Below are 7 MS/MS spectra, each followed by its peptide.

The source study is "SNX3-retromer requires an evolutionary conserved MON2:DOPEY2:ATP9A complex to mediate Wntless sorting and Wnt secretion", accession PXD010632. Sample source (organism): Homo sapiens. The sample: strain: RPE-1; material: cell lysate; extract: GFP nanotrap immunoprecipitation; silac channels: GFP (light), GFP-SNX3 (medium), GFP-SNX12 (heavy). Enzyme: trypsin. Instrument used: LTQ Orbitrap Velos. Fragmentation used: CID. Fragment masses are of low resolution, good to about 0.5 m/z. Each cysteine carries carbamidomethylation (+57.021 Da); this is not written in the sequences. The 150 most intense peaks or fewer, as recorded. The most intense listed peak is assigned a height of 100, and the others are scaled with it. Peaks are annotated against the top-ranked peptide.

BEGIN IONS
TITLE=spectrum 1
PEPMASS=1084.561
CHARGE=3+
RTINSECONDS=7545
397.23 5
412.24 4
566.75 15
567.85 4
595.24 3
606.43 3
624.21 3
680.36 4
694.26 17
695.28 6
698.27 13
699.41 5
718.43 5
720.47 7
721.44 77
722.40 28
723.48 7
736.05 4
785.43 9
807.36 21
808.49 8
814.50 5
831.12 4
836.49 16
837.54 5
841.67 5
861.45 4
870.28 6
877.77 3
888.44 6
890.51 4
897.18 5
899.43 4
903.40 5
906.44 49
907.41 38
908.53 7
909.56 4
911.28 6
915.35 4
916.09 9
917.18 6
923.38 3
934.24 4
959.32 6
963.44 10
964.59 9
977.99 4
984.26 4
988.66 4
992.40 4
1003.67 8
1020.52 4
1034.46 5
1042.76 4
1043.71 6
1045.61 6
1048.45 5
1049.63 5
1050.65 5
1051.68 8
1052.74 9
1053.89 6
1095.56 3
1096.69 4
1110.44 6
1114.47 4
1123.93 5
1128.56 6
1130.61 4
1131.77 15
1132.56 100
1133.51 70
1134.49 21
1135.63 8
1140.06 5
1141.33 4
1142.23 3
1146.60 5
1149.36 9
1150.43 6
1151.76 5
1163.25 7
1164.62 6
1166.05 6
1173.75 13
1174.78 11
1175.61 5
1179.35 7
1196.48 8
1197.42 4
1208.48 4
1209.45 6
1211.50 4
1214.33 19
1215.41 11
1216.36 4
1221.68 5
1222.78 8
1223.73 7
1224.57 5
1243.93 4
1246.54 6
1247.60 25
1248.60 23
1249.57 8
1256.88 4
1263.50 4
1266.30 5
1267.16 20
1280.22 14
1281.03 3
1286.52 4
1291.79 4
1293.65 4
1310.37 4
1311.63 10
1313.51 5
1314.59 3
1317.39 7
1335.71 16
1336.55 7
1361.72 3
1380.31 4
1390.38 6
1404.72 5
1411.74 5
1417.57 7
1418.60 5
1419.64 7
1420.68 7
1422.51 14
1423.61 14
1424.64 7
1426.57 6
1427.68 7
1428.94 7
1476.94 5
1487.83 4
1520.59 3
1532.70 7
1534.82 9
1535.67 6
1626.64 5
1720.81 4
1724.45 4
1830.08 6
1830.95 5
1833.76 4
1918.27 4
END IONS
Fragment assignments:
397.23 → y3
566.75 → y10^2
595.24 → b5
694.26 → b6
695.28 → b6 13C
721.44 → y6
722.40 → y6 13C
807.36 → b7
808.49 → b7 13C
836.49 → y7
837.54 → y7 13C
888.44 → b8-18
906.44 → b8
963.44 → b9
1020.52 → b10
1132.56 → y10
1133.51 → y10 13C
1173.75 → y22^2
1247.60 → y11
1248.60 → y11 13C
1335.71 → b12
1336.55 → b12 13C
1422.51 → b13
1423.61 → b13 13C
1532.70 → y14
Proposed peptides:
1. K[+8.0142]EEEAVLVGGEWSPSLDGLDPQADPQVLVR[+10.0083] (confidence 99%)
Chemical formula: C130[13C]12H225N31[15N]6O49 | Calculated mass: 3250.6477 Da | Backbone bonds with an ion: 14 of 29 | Stretches of unproven order: K1-A5, E11-W12, P14-L16, D17-L19, P21-A23, P25-V27, L28-R30

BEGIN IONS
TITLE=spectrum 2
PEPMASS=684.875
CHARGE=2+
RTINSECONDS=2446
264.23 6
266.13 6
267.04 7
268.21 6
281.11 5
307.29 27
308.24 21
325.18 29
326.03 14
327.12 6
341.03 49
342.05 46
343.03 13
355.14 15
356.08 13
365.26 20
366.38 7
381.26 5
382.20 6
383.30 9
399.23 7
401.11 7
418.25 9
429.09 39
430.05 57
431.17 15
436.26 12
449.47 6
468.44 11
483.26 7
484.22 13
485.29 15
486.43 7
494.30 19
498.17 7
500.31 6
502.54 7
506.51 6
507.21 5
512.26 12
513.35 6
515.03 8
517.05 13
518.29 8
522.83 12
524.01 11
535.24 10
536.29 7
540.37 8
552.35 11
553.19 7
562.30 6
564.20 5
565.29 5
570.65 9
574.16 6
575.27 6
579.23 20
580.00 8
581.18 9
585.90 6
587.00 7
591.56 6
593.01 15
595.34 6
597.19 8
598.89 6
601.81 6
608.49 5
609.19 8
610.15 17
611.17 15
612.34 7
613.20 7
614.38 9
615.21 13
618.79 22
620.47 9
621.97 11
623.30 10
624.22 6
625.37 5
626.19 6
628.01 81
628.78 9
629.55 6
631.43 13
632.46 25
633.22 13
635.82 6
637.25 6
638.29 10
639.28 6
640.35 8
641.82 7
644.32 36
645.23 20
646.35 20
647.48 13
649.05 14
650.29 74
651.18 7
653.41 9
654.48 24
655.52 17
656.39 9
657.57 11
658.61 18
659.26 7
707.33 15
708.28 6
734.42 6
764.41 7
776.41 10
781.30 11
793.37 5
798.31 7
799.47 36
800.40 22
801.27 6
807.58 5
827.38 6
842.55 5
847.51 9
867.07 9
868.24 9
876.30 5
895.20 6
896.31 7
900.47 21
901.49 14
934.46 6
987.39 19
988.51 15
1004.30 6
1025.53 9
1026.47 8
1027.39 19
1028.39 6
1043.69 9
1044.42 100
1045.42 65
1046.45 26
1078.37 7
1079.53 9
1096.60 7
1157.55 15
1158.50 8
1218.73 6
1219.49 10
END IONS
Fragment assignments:
264.23 → y2
325.18 → b3
365.26 → y3
366.38 → y3 13C
382.20 → b4
418.25 → y4-18
436.26 → y4
522.83 → y10^2
552.35 → b6-18
628.01 → y12^2
707.33 → b7
708.28 → b7 13C
799.47 → y7
800.40 → y7 13C
900.47 → y8
901.49 → y8 13C
987.39 → y9 or b10-17
1044.42 → y10
1045.42 → y10 13C
1157.55 → y11
1158.50 → y11 13C
1218.73 → b12
Proposed peptides:
1. NPLGSTHPEATLK[+4.0251] (confidence 99%)
Chemical formula: C59H93[2H]4N17O20 | Calculated mass: 1367.7347 Da | Backbone bonds with an ion: 11 of 12 | Stretches of unproven order: P8-E9

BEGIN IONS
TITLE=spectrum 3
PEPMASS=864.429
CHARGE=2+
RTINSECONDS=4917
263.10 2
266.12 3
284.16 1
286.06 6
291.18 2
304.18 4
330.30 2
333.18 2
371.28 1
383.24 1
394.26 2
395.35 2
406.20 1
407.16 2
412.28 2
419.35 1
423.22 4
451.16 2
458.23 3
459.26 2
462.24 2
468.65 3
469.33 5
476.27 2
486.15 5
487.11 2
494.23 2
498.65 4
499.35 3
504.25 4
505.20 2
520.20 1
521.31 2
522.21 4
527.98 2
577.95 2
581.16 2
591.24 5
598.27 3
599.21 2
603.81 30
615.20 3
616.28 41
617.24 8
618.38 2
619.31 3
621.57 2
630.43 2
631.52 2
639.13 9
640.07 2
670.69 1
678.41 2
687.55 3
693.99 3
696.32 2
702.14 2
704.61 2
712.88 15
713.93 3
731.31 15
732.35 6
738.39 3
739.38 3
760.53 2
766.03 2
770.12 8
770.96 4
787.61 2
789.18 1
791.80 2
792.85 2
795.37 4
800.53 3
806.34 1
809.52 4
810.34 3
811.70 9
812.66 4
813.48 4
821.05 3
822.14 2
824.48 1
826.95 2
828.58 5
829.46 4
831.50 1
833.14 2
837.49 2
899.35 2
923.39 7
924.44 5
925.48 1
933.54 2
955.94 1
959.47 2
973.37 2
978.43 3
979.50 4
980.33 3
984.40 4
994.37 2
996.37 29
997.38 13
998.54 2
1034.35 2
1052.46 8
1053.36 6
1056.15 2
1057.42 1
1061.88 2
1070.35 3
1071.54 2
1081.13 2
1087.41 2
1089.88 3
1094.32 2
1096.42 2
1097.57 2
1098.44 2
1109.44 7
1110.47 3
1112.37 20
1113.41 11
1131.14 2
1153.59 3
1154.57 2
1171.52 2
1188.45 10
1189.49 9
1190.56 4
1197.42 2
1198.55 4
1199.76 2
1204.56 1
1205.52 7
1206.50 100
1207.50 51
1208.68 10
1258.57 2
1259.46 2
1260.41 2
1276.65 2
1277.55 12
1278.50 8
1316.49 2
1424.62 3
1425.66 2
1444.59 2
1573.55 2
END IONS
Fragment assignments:
266.12 → y2-18
286.06 → b3-18
498.65 → y8^2
522.21 → b5
591.24 → a6
598.27 → y5-18
603.81 → y10^2
616.28 → y5
617.24 → y5 13C
639.13 → y11^2
712.88 → y12^2
731.31 → y6
770.12 → y13^2
811.70 → y14-18^2
978.43 → y8-18
996.37 → y8
1109.44 → y9
1110.47 → y9 13C
1112.37 → b10
1113.41 → b10 13C
1188.45 → y10-18
1206.50 → y10
1207.50 → y10 13C
1277.55 → y11
1278.50 → y11 13C
1424.62 → y12
1425.66 → y12 13C
1573.55 → b14
Proposed peptides:
1. STDFAPIK[+8.0142]EDFGQEK[+8.0142] (confidence 99%)
Chemical formula: C64[13C]12H114N14[15N]4O27 | Calculated mass: 1726.8385 Da | Backbone bonds with an ion: 9 of 14 | Stretches of unproven order: S1-T2, K8-E9, F11-E14

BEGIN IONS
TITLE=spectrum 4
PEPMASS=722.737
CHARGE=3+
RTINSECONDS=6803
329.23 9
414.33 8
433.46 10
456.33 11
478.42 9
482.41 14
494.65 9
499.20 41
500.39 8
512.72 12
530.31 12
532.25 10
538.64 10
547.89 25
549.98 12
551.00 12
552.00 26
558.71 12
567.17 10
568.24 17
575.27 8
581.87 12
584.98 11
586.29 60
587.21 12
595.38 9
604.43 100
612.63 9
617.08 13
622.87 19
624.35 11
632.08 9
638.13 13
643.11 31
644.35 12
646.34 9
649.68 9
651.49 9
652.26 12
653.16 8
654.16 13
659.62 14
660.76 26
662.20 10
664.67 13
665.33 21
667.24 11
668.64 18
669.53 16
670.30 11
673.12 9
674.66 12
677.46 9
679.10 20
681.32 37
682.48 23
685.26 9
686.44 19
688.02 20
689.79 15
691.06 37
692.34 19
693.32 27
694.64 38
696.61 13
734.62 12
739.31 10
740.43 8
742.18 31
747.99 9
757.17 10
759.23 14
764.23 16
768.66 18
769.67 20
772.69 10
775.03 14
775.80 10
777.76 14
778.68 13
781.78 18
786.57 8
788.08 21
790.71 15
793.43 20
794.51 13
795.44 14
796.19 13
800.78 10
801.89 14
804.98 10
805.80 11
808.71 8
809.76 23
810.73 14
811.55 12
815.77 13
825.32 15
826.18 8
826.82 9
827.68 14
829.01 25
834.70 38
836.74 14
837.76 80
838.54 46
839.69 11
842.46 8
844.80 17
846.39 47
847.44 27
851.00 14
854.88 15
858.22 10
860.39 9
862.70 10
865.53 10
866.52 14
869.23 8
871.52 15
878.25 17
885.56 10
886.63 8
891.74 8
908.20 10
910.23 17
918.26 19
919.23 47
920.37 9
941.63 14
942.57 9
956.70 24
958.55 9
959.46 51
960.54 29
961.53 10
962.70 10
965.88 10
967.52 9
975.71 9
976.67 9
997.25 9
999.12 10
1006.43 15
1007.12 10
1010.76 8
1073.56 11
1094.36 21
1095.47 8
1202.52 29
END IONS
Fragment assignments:
499.20 → y4
500.39 → y4 13C
547.89 → b10^2
568.24 → b5 or y5-18
586.29 → y5
587.21 → y5 13C
604.43 → b11^2
651.49 → y11^2
681.32 → b6
834.70 → b15^2
846.39 → y7
865.53 → b8
959.46 → y8
960.54 → y8 13C
Proposed peptides:
1. R[+10.0083]QATTIIADNIIFLSDQTK[+8.0142] (confidence 99%)
Chemical formula: C82[13C]12H158N20[15N]6O31 | Calculated mass: 2165.1811 Da | Backbone bonds with an ion: 7 of 18 | Stretches of unproven order: R1-I6, I7-A8, D9-N10, F13-L14, D16-K19

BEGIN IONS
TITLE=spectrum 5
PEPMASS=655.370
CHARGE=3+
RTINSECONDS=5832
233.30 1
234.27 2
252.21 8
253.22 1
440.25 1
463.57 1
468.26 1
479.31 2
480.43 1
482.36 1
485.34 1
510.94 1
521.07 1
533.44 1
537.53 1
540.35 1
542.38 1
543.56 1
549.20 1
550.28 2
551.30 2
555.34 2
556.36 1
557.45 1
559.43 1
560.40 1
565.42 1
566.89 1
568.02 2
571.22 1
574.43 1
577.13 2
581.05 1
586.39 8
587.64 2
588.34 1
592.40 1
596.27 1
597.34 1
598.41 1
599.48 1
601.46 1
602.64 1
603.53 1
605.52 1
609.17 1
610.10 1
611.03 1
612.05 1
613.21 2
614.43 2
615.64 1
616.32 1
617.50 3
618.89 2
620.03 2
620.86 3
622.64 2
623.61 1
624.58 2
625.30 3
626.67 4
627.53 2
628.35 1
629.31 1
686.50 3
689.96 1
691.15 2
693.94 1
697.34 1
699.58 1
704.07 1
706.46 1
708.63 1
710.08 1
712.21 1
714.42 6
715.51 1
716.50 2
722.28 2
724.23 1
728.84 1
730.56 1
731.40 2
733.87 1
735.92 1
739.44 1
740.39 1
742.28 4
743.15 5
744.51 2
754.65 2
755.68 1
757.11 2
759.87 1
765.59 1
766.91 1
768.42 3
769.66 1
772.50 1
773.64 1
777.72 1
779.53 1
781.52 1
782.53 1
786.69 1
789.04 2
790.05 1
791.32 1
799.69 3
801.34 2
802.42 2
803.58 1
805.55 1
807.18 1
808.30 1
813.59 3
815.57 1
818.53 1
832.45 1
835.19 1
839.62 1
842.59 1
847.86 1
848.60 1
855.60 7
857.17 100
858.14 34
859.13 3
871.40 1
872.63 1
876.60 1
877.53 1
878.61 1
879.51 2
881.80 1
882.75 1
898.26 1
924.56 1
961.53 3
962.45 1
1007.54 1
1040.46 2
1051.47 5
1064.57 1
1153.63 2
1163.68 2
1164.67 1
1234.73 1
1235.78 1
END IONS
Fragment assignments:
252.21 → y2
479.31 → y9^2
799.69 → b15^2
857.17 → b16^2
Proposed peptides:
1. ALER[+10.0083]LEGVEGVAHIIDPK[+8.0142] (confidence 99%)
Chemical formula: C74[13C]12H144N18[15N]6O27 | Calculated mass: 1963.0857 Da | Backbone bonds with an ion: 3 of 17 | Stretches of unproven order: A1-E9, G10-I15, P17-K18

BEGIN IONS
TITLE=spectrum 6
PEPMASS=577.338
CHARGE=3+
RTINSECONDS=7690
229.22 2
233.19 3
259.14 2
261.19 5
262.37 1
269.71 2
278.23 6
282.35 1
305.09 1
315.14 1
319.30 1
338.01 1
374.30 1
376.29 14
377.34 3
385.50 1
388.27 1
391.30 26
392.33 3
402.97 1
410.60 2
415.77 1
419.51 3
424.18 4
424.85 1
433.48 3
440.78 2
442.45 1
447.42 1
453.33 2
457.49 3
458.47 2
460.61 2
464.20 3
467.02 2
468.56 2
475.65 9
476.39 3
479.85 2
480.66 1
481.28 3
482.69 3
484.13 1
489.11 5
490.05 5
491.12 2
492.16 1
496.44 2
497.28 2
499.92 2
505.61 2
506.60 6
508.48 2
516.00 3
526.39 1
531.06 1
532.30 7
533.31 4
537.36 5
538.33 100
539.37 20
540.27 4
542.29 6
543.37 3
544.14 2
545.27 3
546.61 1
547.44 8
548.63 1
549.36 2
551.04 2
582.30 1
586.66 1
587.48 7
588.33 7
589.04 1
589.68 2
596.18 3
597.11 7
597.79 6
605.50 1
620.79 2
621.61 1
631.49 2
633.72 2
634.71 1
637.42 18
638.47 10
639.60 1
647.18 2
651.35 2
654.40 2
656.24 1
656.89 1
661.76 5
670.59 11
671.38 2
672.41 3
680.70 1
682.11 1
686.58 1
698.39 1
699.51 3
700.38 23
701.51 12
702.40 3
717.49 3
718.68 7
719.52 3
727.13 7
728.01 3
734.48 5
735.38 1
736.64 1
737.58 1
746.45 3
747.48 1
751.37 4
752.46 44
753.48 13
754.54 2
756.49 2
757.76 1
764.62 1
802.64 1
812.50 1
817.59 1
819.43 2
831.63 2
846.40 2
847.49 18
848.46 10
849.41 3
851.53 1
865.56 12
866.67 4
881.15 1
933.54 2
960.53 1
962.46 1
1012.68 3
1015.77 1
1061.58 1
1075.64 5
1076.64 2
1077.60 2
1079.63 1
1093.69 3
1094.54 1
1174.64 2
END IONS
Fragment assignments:
259.14 → b2-18
261.19 → y2-17
278.23 → y2
391.30 → y3
392.33 → y3 13C
538.33 → y4
539.37 → y4 13C
547.44 → b9^2
637.42 → y5
670.59 → b11^2
700.38 → b6-18
701.51 → b6-18 13C
734.48 → y6-18
735.38 → y6-18 13C
752.46 → y6
753.48 → y6 13C
847.49 → b7-18 or y7-18
865.56 → y7 or b7
1012.68 → y8
1075.64 → b9-18
1093.69 → b9
1094.54 → b9 13C
Proposed peptides:
1. EM[+15.9949]K[+4.0251]PVIFLDVFLPR[+6.0201] (confidence 99%)
Chemical formula: C76[13C]6H126[2H]4N18O20S | Calculated mass: 1728.9882 Da | Backbone bonds with an ion: 6 of 13 | Stretches of unproven order: E1-I6, F7-L8, P13-R14

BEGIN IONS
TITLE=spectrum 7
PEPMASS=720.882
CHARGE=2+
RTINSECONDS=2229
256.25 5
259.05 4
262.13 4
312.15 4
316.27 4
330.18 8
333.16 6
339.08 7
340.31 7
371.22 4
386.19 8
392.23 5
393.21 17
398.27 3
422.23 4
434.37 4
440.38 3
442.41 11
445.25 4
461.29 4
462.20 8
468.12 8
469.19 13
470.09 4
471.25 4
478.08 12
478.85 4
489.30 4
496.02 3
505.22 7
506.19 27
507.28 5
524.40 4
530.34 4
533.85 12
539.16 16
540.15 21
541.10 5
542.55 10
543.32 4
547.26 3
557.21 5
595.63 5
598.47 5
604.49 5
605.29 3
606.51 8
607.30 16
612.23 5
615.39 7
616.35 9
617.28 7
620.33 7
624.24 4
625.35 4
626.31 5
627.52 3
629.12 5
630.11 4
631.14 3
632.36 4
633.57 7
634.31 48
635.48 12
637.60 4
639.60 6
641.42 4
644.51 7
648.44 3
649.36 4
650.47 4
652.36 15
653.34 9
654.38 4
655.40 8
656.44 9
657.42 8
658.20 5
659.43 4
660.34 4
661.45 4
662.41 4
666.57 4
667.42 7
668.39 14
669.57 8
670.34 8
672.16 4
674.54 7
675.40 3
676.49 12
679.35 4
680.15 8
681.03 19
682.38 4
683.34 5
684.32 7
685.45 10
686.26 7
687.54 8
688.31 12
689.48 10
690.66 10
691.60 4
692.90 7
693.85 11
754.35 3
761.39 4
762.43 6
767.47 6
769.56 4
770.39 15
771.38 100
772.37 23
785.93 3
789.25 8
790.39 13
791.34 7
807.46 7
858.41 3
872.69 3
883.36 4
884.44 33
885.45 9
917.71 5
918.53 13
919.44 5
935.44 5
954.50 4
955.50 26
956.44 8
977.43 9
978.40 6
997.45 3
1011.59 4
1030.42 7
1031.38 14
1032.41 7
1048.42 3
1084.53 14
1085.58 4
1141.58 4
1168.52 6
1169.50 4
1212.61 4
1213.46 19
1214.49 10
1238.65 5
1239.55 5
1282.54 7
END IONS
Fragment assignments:
339.08 → b3-18
393.21 → y3
468.12 → b4-18
469.19 → b4-17
470.09 → b4-17 13C
506.19 → y4
507.28 → y4 13C
539.16 → b5-18
540.15 → b5-17
541.10 → b5-17 13C
557.21 → b5
607.30 → y10^2
616.35 → y5-18
634.31 → y5
635.48 → y5 13C
652.36 → b6-18
754.35 → y6-17
771.38 → y6
772.37 → y6 13C
789.25 → b7-18
790.39 → b7-17
791.34 → b7-17 13C
884.44 → y7
885.45 → y7 13C
935.44 → b8
955.50 → y8
956.44 → y8 13C
1031.38 → b9-17
1032.41 → b9-17 13C
1048.42 → b9
1084.53 → y9
1085.58 → y9 13C
1168.52 → b10-17
1169.50 → b10-17 13C
1213.46 → y10
1214.49 → y10 13C
1238.65 → b11-18
1239.55 → b11-17
Proposed peptides:
1. QVEEALHQLHAR[+10.0083] (confidence 99%)
Chemical formula: C55[13C]6H99N17[15N]4O19 | Calculated mass: 1439.7509 Da | Backbone bonds with an ion: 8 of 11 | Stretches of unproven order: Q1-V2, H10-R12